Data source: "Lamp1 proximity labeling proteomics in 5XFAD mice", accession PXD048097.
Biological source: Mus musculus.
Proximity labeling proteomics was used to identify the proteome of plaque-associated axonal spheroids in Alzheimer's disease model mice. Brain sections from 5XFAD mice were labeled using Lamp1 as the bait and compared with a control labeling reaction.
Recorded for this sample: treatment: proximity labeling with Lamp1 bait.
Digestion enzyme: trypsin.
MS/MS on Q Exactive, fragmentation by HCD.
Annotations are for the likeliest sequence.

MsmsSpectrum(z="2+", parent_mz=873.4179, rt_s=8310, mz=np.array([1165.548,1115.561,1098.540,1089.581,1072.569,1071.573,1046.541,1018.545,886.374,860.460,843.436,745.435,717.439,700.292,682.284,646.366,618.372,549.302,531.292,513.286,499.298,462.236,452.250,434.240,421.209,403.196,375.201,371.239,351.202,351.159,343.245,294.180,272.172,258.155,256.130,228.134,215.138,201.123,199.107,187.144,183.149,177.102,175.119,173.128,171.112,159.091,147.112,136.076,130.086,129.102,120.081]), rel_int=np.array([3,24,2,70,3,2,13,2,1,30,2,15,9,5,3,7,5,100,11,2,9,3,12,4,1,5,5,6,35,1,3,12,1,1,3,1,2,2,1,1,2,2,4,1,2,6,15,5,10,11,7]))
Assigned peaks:
mz,ion
120.081,Imm-F
129.102,y1-H2O
130.086,y1-NH3
147.112,y1
159.091,Imm-W
171.112,int. PT-CO
187.144,int. TI-CO
199.107,int. PT
215.138,int. TI
256.130,int. PTG
258.155,b2
294.180,y2
343.245,a3
351.202,y3
371.239,b3
375.201,int. QFV
403.196,int. PTGF
434.240,y4-H2O
452.250,y4
499.298,b4
531.292,y5-H2O
549.302,y5
618.372,a5
646.366,b5
682.284,y6-H2O
700.292,y6
717.439,a6
745.435,b6
843.436,b7-NH3
860.460,b7
886.374,y7
1018.545,a8
1046.541,b8
Best candidate: RTIQFVDWC[Trioxidation]PTGFK
Estimated confidence: probable, 90%
Precursor error: -1.7 ppm | Bond coverage: 12 of 13 | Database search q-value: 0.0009 | Observed mass: 1744.821 Da | Residues the ladder does not order: R1-T2